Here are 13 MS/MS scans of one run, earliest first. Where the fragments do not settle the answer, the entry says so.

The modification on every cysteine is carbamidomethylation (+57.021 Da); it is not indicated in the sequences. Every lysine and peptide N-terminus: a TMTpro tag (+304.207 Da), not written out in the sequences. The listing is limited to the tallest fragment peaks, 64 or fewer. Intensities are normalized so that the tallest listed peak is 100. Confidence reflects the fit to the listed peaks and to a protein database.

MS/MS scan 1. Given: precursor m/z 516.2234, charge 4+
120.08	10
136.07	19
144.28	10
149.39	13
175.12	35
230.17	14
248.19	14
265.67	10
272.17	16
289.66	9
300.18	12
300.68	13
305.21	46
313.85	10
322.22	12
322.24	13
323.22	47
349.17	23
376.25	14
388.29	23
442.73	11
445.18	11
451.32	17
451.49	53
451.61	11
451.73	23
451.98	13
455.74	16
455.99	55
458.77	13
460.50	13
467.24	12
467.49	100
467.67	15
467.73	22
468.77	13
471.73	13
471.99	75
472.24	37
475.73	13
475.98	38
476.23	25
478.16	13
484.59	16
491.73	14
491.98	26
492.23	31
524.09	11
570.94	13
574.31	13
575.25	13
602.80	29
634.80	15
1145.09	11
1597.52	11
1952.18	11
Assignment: no confident match

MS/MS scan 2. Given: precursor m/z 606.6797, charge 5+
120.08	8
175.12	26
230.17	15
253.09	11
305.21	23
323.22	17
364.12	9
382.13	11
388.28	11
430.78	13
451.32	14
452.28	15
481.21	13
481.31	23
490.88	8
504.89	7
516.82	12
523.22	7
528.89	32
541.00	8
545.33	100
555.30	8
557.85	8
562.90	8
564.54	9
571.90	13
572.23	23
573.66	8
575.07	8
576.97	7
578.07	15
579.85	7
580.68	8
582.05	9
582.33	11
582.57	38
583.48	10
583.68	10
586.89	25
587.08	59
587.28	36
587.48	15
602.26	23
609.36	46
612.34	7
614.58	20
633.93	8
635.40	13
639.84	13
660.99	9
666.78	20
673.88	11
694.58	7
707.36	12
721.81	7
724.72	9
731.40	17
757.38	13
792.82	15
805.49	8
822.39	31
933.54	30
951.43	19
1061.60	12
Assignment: no peptide assigned

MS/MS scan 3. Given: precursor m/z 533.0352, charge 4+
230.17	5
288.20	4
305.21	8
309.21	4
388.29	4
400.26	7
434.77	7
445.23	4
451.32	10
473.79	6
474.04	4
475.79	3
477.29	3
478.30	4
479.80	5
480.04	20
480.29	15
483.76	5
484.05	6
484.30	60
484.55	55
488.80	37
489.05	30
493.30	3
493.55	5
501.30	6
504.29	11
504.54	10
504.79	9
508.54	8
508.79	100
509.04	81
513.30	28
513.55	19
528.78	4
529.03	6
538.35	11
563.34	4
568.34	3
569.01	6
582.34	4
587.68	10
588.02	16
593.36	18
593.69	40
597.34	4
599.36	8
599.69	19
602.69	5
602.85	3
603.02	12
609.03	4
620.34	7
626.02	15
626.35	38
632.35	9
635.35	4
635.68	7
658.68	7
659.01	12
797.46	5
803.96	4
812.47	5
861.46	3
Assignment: unidentified

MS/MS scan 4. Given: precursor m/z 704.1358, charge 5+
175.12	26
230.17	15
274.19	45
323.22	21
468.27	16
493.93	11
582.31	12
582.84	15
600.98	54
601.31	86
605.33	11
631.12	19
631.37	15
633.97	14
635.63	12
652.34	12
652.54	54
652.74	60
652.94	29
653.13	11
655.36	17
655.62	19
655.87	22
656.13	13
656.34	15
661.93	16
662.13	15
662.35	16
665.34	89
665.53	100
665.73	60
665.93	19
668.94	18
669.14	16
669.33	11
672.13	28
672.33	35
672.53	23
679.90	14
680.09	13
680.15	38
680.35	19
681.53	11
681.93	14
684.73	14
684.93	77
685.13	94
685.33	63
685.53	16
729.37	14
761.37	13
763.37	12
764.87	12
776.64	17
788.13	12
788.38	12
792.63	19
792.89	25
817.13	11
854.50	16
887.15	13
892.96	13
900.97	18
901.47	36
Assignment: unassigned

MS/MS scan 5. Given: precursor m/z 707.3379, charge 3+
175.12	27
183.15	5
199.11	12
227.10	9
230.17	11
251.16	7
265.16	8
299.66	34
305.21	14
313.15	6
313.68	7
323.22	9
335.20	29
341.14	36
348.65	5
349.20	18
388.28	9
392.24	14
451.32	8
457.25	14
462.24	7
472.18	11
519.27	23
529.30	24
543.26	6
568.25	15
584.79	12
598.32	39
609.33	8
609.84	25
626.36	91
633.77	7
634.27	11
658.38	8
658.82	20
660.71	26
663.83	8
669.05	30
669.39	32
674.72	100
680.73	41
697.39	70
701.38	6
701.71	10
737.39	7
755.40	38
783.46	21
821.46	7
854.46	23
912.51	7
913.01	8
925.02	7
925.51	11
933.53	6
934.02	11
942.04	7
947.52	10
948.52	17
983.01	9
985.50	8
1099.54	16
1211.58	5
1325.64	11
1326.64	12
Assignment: SHS[+79.9663]VPENMVEPPLSGR
Chance of being right: 95%
Mods: phosphorylation on S3 | Calculated mass: 2119.0094 Da | Precursor error: -8.3 ppm | Explained intensity: 52% | From protein: Pleckstrin homology domain-containing family G member 3 (PLEKHG3, A1L390) | Position in protein: 1079-1094 | Order not shown by the fragments: P5-E6, P11-G15
Peak identities: y1 = 175.12; int. PE-CO = 199.11; int. PE = 227.10; b2++ = 265.16; b3-H3PO4++ = 299.66; tag ion = 305.21; y6++ = 313.68; int. PEN = 341.14; b3++ = 348.65; b4-H3PO4++ = 349.20; b1 = 392.24; b6-H3PO4++ = 462.24; int. PENM = 472.18; b7-H3PO4++ = 519.27; b2 = 529.30; b7++ = 568.25; b8-H3PO4++ = 584.79; b3-H3PO4 = 598.32; y6-NH3 = 609.33; y6 = 626.36; b8++ = 633.77; b4-H3PO4 = 697.39; y7-H2O = 737.39; y7 = 755.40; y8 = 854.46; y9 = 985.50; y10 = 1099.54; y12 = 1325.64; y12 M+1 = 1326.64

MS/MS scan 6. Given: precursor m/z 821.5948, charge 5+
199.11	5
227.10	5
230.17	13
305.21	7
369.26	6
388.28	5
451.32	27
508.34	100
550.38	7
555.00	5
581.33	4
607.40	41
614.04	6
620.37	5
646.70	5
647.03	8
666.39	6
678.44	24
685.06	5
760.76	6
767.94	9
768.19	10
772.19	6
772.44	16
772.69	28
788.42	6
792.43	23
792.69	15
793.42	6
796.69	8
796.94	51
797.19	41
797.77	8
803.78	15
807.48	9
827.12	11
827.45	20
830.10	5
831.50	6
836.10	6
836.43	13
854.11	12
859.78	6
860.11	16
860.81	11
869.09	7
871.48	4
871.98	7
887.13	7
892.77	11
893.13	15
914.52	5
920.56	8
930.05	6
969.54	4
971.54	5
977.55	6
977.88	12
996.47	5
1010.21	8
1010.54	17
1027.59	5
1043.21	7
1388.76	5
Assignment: not identified

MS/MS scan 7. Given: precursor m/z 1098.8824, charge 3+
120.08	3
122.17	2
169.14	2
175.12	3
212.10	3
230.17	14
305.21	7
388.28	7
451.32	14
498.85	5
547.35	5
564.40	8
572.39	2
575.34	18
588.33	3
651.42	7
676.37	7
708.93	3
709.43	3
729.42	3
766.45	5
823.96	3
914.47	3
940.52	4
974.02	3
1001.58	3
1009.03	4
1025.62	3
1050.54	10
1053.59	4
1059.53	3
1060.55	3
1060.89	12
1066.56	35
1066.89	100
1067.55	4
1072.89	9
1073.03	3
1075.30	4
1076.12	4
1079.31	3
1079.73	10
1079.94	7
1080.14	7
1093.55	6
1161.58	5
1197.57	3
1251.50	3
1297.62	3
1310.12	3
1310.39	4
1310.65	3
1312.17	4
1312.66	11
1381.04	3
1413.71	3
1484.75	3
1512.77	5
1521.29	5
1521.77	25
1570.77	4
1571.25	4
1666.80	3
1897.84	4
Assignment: not identified

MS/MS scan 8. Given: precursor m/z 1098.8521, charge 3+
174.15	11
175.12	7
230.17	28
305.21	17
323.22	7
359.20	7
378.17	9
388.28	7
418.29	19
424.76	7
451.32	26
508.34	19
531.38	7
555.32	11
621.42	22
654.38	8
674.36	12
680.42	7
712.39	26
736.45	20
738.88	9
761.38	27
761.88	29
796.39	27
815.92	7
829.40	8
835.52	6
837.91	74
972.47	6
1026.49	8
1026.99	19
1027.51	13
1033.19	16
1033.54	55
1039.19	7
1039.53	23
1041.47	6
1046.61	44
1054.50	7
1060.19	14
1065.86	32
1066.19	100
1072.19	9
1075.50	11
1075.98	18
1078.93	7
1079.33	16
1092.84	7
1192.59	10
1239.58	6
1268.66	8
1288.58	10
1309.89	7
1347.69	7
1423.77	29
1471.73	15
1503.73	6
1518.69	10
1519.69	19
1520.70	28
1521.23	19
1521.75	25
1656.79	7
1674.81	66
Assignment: no confident match

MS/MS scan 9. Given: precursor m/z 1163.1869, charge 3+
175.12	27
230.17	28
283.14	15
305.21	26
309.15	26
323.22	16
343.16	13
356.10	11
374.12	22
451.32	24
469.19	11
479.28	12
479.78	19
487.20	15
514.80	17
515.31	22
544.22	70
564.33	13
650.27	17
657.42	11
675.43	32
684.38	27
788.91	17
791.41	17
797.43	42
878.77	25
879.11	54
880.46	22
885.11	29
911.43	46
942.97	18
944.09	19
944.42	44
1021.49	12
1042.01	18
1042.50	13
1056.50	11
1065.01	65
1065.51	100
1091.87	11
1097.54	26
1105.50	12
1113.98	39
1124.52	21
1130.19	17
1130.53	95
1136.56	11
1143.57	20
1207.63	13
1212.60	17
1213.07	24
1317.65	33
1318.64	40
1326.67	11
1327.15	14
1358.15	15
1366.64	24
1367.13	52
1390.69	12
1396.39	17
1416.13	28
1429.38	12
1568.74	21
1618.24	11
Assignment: no reliable match

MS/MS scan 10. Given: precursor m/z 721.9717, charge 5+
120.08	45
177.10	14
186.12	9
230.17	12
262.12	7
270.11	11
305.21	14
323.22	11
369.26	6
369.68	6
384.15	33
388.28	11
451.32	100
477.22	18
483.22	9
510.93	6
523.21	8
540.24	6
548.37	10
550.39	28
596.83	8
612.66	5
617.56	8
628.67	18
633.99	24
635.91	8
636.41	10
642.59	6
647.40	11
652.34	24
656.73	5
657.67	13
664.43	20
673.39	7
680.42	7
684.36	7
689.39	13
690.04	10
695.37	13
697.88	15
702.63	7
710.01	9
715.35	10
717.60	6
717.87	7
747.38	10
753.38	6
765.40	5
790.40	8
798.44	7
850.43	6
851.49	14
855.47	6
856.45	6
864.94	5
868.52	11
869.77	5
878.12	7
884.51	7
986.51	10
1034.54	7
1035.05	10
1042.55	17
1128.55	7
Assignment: none found

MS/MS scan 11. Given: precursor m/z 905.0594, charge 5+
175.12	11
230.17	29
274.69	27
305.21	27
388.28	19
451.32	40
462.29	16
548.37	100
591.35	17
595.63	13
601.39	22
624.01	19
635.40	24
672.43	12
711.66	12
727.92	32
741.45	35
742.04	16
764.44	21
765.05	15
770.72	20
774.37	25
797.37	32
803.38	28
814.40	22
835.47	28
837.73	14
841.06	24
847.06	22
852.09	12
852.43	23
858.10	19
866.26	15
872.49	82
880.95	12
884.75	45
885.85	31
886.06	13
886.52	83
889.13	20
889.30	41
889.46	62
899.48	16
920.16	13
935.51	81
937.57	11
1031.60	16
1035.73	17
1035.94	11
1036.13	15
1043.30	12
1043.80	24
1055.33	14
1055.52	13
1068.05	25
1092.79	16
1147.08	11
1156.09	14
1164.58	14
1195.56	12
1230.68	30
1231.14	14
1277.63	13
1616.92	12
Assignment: not identified

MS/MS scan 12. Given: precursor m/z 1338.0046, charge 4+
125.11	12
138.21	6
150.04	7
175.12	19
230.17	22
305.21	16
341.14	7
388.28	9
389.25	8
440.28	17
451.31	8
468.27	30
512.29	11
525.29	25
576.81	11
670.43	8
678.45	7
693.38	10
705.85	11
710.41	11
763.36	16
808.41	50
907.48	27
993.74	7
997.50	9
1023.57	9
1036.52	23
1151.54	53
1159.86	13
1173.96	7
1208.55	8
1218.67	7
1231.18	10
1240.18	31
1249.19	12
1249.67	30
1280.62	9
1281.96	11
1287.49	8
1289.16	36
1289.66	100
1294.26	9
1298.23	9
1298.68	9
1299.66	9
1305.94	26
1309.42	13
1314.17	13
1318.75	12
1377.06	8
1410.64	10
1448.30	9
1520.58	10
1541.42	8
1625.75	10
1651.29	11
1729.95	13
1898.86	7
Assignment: unassigned

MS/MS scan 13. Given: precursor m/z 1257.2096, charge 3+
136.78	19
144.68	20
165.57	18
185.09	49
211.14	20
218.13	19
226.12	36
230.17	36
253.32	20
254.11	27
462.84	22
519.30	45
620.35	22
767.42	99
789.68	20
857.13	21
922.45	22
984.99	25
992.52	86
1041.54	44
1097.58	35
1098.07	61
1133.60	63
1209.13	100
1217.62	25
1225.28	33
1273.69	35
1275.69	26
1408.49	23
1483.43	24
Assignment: VDTFPQPLAAPQCHTLLAPEMEDNEMSCS[+79.9663]P
Chance of being right: 55%
Other possibilities: VDTFPQPLAAPQCHTLLAPEMEDNEMS[+79.9663]CSP (5%); none of these (40%)
Localization is not certain.
Peak identities, taking the likeliest candidate: y2-H3PO4 = 185.09; b2 = 519.30; b3 = 620.35; b4 = 767.42; b6 = 992.52; b17++ = 1097.58; b17++ M+1 = 1098.07; b9 = 1273.69

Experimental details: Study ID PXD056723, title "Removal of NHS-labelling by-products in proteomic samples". Organisms in this study: Homo sapiens and Bos taurus. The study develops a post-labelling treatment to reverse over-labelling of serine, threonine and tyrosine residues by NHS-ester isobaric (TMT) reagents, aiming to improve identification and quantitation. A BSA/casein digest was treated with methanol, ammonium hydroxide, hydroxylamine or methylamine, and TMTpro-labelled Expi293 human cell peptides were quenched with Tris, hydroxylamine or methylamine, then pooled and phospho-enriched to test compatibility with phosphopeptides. Sample details: strain: Expi293; material: cell line tryptic peptides; treatment: pooled quench conditions; extract: phosphopeptide enriched (Zr IMAC); pooled channels: Tris, hydroxylamine, methylamine quench. Digested with trypsin. Which instrument and fragmentation? Orbitrap Ascend and HCD.